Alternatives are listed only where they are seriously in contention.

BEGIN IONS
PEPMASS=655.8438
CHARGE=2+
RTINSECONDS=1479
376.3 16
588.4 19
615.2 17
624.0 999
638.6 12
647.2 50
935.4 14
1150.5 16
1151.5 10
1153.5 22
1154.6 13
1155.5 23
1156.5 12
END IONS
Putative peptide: [+304.2071]-AANNGSAM[+15.9949]VR (confidence 0.60)
Annotation: b(1) 376.3

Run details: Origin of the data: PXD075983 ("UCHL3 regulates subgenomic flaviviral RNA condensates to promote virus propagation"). Sample species: Homo sapiens. Recorded for this sample: strain: HEK293; material: streptavidin pulldown of cell lysate; extract: biotinylated proteins (BASU proximity labelling, streptavidin enrichment); mixed conditions: ZIKV sfRNA-BoxB or control RNA motif, Zika virus or mock infection. The protease used was trypsin. The peptide ions were fragmented by CID; the mass spectrometer was Q Exactive HF. Fragments were measured at unit resolution, so match them within 0.5 m/z.